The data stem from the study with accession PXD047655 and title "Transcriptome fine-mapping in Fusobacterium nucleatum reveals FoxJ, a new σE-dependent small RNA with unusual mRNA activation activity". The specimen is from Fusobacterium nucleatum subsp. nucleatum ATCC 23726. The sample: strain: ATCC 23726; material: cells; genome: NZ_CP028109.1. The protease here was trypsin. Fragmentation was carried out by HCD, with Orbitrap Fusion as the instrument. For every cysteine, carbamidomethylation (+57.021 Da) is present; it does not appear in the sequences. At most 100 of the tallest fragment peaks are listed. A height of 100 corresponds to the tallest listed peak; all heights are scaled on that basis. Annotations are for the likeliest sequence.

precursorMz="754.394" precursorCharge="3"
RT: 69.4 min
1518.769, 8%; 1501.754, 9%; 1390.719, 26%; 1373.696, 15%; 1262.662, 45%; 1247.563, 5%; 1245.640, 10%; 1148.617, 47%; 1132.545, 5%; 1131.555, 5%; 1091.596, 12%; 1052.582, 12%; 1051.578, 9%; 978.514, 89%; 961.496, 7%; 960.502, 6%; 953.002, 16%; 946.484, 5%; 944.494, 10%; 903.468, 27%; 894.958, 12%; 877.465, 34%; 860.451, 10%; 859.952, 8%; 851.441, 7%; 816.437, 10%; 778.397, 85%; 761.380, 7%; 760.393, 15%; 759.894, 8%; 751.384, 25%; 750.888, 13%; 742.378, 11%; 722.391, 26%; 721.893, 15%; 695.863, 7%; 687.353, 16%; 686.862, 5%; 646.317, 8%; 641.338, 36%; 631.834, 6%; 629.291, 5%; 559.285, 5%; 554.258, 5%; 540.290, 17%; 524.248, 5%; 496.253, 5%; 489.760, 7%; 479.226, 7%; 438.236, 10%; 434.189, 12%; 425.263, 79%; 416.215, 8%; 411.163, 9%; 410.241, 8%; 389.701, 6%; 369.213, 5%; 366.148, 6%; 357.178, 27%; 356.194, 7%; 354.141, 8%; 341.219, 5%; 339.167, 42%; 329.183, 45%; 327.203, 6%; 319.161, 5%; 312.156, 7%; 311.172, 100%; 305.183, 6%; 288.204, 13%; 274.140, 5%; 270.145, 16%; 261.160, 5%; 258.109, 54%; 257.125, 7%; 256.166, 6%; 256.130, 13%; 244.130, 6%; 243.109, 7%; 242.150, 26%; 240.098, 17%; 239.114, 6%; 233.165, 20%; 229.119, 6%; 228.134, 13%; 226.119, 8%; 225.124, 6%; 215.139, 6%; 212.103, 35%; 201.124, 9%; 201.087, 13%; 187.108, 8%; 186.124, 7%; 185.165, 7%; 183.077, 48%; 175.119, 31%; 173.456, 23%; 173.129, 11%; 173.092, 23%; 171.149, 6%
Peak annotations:
- y1, 175.119
- y2, 288.204
- y3, 425.263
- y4, 540.290
- y5, 641.338
- y6, 778.397
- y6(2+), 389.701
- y7, 877.465
- y8, 978.514
- y8(2+), 489.760
- y9, 1091.596
- y10, 1148.617
- y11, 1262.662
- y11(2+), 631.834
- y12, 1390.719
- y12(2+), 695.863
- y13, 1518.769
- y13(2+), 759.894
- y14(2+), 816.437
- y15(2+), 859.952
- y16(2+), 903.468
- y17(2+), 953.002
- b2, 201.087
- b3, 258.109
- b4, 357.178
- y6-H2O, 760.393
- y8-H2O, 960.502
- y11-NH3, 1245.640
- y12-NH3, 1373.696
- y12-H2O(2+), 686.862
- y12-NH3(2+), 687.353
- y13-NH3, 1501.754
- y13-H2O(2+), 750.888
- y13-NH3(2+), 751.384
- y15-NH3(2+), 851.441
- y16-NH3(2+), 894.958
- y17-NH3(2+), 944.494
- b2-H2O, 183.077
- b3-H2O, 240.098
- b4-H2O, 339.167
- b5-H2O, 438.236
- a2, 173.092
- a4, 329.183
- int. SL-CO, 173.129
- int. VS, 187.108
- int. SL, 201.124
- int. IT, 215.139
- int. AGV, 228.134
- int. HT, 239.114
- int. LQ, 242.150
- int. QN, 243.109
- int. VSS-H2O, 256.130
- int. GVV, 256.166
- int. QQ, 257.125
- int. VSS, 274.140
- int. AGVV, 327.203
- int. HTD, 354.141
- int. SSLQ, 416.215
- y15(2+) iso1, 860.451
- y8-H2O iso1, 961.496
Match: EAGVVSSLQQNGITVHTDHIR (99%)
Modifications: none | Chemical formula: C95H157N31O33 | Intensity explained: 72% | Bonds covered: 19 of 20 | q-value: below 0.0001 | Source protein: LUD domain-containing protein (HMPREF0397_1652, D5REL7) | Residues the ladder does not order: E1-A2